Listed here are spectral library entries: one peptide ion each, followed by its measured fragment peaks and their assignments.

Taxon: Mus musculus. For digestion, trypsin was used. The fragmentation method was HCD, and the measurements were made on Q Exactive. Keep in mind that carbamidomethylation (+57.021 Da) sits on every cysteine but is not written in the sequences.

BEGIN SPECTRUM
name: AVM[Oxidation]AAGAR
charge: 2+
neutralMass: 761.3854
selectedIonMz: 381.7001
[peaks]
55.055 / 14
56.051 / 191
58.699 / 11
60.045 / 76
69.174 / 54
69.179 / 86
70.066 / 53
72.082 / 397 "V immonium"
74.061 / 78
84.045 / 27
84.082 / 86
86.097 / 164
98.061 / 55
102.056 / 12
104.054 / 12 "M immonium"
110.072 / 38
115.087 / 14
116.071 / 197
120.049 / 26
127.087 / 24
129.094 / 12
129.103 / 212
130.087 / 28
136.076 / 11
143.082 / 206
143.109 / 15
143.118 / 999 "a2"
147.113 / 89
158.093 / 15 "y1-NH3"
159.077 / 28
161.093 / 302
166.062 / 48
166.087 / 85
171.078 / 54
171.113 / 339 "b2"
173.129 / 72
175.119 / 85 "y1"
182.082 / 31
183.113 / 15
185.165 / 78
186.124 / 75
187.144 / 84
189.088 / 226
191.086 / 46
201.124 / 12
219.081 / 57
220.108 / 48
226.119 / 12
226.156 / 16
228.100 / 48
237.135 / 213
242.120 / 60
244.166 / 86
246.158 / 13 "y2"
247.112 / 27
254.151 / 31 "b3-CH4SO"
255.128 / 33
264.649 / 351 "y6-CH4SO^2"
264.676 / 13
268.141 / 37
275.107 / 63
282.120 / 76
286.153 / 24 "y3-NH3"
287.172 / 43
288.135 / 27 "y6-NH3^2"
290.120 / 13 "internal-M[Oxidation]AA"
294.157 / 147
296.648 / 147 "y6^2"
303.179 / 144 "y3"
310.116 / 58
312.167 / 49
314.184 / 47 "y7-CH4SO^2"
318.149 / 117 "b3"
328.691 / 37
330.179 / 25
332.677 / 30
336.168 / 62
337.696 / 67
342.689 / 12
346.148 / 27
346.183 / 72 "y7^2"
346.681 / 13
349.702 / 99 "precursor-CH4SO^2"
353.194 / 31
354.690 / 44
357.195 / 14
363.176 / 33
372.207 / 78
374.216 / 207 "y4"
429.283 / 15
445.253 / 435 "y5"
455.236 / 27
501.265 / 33
516.314 / 37
528.291 / 239 "y6-CH4SO"
548.278 / 38
560.269 / 14
573.255 / 11
573.338 / 152
592.288 / 99 "y6"
END SPECTRUM
Estimated confidence: 99%

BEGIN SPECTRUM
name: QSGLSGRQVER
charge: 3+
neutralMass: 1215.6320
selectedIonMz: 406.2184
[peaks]
85.085 / 11
86.097 / 430 "L/I immonium"
88.040 / 10
96.899 / 12
101.072 / 75 "a1"
102.056 / 44 "E immonium"
110.072 / 81
112.088 / 29 "R-NH3 immonium"
115.087 / 12
116.072 / 10
119.082 / 12
120.082 / 36
126.055 / 72
129.066 / 44
129.103 / 126
130.087 / 97
134.994 / 12
136.077 / 24
140.083 / 11
143.082 / 11
143.118 / 127 "internal-GL-CO"
145.061 / 27 "internal-SG"
145.098 / 11
147.113 / 129
153.066 / 10
154.050 / 26
158.093 / 28 "y1-NH3"
170.093 / 76
171.077 / 100
171.113 / 22 "internal-GL"
173.129 / 21
175.106 / 12
175.119 / 193 "y1"
181.061 / 57
183.113 / 11
188.104 / 12 "a2"
189.088 / 11
197.104 / 10
198.088 / 61 "b2-H2O"
199.071 / 71 "b2-NH3"
210.026 / 62
212.022 / 10
216.098 / 26 "b2"
217.083 / 27
224.140 / 29
238.084 / 12
242.151 / 174
258.146 / 33 "internal-SGL"
268.166 / 13
278.154 / 14
300.121 / 12
304.162 / 31 "y2"
317.147 / 11
321.167 / 63
328.518 / 27
341.184 / 55
348.168 / 38
364.196 / 13 "y6-NH3^2"
368.194 / 13 "b4-H2O"
372.710 / 191 "y6^2"
394.211 / 91
398.705 / 31 "b8-H2O^2"
400.215 / 945 "precursor-H2O^3"
400.494 / 15
400.605 / 12
403.233 / 44 "y3"
416.226 / 999 "y7^2"
448.241 / 30 "b9-H2O^2"
472.768 / 142 "y8^2"
475.254 / 23
492.273 / 14 "y9-H2O^2"
492.765 / 31 "y9-NH3^2"
501.279 / 552 "y9^2"
512.762 / 39 "b10-H2O^2"
514.260 / 13 "y4-NH3"
531.289 / 55 "y4"
535.790 / 46 "y10-H2O^2"
544.795 / 276 "y10^2"
570.302 / 12
591.303 / 12
600.312 / 100
641.328 / 11
657.331 / 36
712.243 / 43
727.391 / 11 "y6-NH3"
814.415 / 34 "b8"
827.430 / 25
END SPECTRUM
Estimated confidence: 99%

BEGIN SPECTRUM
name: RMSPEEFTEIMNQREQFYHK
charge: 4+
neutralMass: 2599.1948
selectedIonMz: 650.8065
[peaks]
199.181 / 74
201.124 / 51
203.103 / 55 "internal-TE-CO"
213.087 / 43 "internal-TE-H2O"
215.140 / 54 "internal-EI-CO"
221.129 / 61 "internal-FT-CO"
222.623 / 138
227.103 / 42 "internal-PE"
229.501 / 66
231.098 / 65 "internal-TE"
231.115 / 59 "internal-FT-H2O"
235.108 / 146
243.133 / 32 "internal-EI"
244.166 / 119
249.124 / 60 "internal-FT"
249.160 / 47
266.162 / 77 "y2-H2O"
284.172 / 122 "y2"
288.150 / 49 "b2"
357.171 / 44 "b3-H2O"
360.157 / 46
365.664 / 55 "b6^2"
375.181 / 282 "b3"
447.237 / 46 "y3"
480.713 / 76 "b8-H2O^2"
489.722 / 97 "b8^2"
528.790 / 45
529.309 / 290
573.285 / 57 "a5"
575.961 / 188
590.310 / 51
598.834 / 45
601.277 / 478 "b5"
618.297 / 51
618.815 / 45
619.313 / 64
624.294 / 52
625.309 / 184 "y9^2"
633.337 / 55
641.804 / 49
642.054 / 94
642.309 / 60
646.307 / 102 "precursor-H2O^4"
646.555 / 137 "precursor-NH3^4"
647.931 / 44
648.333 / 48
657.376 / 99
675.333 / 54
681.827 / 71 "y10-H2O^2"
683.339 / 104
690.829 / 460 "y10^2"
698.350 / 157
700.916 / 58
702.324 / 159 "a6"
712.321 / 49
716.357 / 36
730.320 / 999 "b6"
732.312 / 107
737.392 / 49
738.369 / 71 "y11-H2O^2"
738.862 / 84 "y11-NH3^2"
739.349 / 45
747.370 / 529 "y11^2"
762.364 / 64
763.873 / 148
788.115 / 44
789.364 / 42
792.394 / 72
794.914 / 95
802.879 / 101 "y12-H2O^2"
803.385 / 117 "y12-NH3^2"
810.408 / 48
811.892 / 429 "y12^2"
812.395 / 551 "y12^2 13C"
840.416 / 47
840.904 / 72
841.418 / 57
845.403 / 185
849.397 / 81 "a7"
852.404 / 45
853.407 / 110 "y13-H2O^2"
862.414 / 621 "y13^2"
867.405 / 44 "precursor^3"
877.388 / 296 "b7"
926.952 / 46 "y14-H2O^2"
927.440 / 92 "y14-NH3^2"
934.444 / 42
935.952 / 178 "y14^2"
960.418 / 76 "b8-H2O"
978.442 / 62 "b8"
991.467 / 54 "y15-H2O^2"
998.526 / 40
1000.487 / 49
1000.975 / 50
1047.508 / 40
1069.495 / 45
1107.479 / 149 "b9"
1210.578 / 55
1339.627 / 61
1440.673 / 52
END SPECTRUM
Estimated confidence: 99%